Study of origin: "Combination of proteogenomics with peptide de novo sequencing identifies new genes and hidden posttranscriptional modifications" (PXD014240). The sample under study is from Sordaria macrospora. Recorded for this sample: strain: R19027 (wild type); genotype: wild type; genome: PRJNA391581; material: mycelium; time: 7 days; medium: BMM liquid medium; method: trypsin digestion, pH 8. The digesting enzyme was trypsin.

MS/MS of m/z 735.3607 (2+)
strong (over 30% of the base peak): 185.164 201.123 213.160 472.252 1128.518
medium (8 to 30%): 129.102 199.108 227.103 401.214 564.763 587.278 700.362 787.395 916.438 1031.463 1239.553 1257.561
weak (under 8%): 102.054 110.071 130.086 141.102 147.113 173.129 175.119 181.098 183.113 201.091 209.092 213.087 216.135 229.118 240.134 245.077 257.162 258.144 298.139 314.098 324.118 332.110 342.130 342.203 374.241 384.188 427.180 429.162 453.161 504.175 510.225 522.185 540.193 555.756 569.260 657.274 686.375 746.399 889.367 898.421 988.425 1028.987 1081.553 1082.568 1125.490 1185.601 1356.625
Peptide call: IVEPDESLDAPER (0.99)
Formula: C62H100N16O25
Explained intensity: 84%
Bond coverage: 11 of 12
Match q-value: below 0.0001
Protein match: UV-damage endonuclease (SMACR_07944, A0A8S8ZMR9)
Position in protein: 230-242
Taxon: Sordaria macrospora
Fragment annotation:
1128.518	y10
185.164	a2
213.160	b2
472.252	y4
201.123	internal SL
587.278	y5
787.395	y7
1257.561	y11
916.438	y8
401.214	y3
564.763	y10++
1031.463	y9
700.362	y6
199.108	internal EP-CO
227.103	internal EP
1239.553	y11-H2O
342.203	b3
245.077	internal DE
342.130	internal EPD
213.087	internal PD
175.119	y1
229.118	internal VE
298.139	internal APE
324.118	internal EPD-H2O
209.092	internal EP-H2O
657.274	internal PDESLD
429.162	internal PDES
898.421	y8-H2O
102.054	Imm-E
555.756	y10-H2O++
314.098	internal DES-H2O
173.129	internal SL-CO
384.188	y3-NH3
1356.625	y12
183.113	internal SL-H2O
332.110	internal DES